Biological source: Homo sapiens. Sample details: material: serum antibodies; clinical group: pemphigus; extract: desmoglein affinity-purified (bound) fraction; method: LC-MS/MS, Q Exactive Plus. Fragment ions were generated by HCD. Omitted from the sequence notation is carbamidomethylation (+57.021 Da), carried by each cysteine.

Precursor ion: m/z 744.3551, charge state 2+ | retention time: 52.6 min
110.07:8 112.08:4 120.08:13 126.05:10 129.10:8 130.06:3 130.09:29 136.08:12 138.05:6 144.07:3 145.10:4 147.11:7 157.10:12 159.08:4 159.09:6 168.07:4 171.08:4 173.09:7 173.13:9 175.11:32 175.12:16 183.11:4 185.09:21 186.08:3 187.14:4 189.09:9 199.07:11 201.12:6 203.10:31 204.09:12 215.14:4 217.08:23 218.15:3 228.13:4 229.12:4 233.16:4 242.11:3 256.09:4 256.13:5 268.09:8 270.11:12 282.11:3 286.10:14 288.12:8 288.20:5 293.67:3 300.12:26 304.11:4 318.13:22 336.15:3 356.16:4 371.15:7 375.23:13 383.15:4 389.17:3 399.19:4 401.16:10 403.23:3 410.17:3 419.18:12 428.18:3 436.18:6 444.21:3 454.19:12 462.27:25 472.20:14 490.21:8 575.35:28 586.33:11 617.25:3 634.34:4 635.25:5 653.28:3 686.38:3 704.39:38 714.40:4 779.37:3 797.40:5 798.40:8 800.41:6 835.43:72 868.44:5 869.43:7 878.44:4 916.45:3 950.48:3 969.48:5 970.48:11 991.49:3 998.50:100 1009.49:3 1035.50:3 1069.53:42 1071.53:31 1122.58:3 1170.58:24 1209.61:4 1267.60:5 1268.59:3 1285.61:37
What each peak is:
y1 175.12
y2 288.20
y3 375.23
y4 462.27
y5 575.35
y6 704.39
y7 835.43
y8 998.50
y9 1069.53
y10 1170.58
b3 318.13
b4 419.18
b5 490.21
b6 653.28
y6-H2O 686.38
b3-H2O 300.12
b4-H2O 401.16
b5-H2O 472.20
a2 203.10
int. TA-CO 145.10
int. TS-H2O 171.08
int. TA 173.09
int. LS-CO 173.13
int. LS-H2O 183.11
int. TS 189.09
int. LS 201.12
int. TAY 336.15
imm Y 136.08
Peptide: [Acetyl]-STSTAYMELSSLR
ID confidence: probable, 90%
Alternative assignments: [Acetyl]-SSTTAYMELSSLR (outside chance, 10%)
The peaks leave doubt about the order of one residue pair.
Formula: C62H102N16O24S
Theoretical neutral mass: 1486.6974 Da
Mass error: -1.2 ppm
Backbone bonds with an ion: 10 of 12
Residues the ladder does not order: S1-S3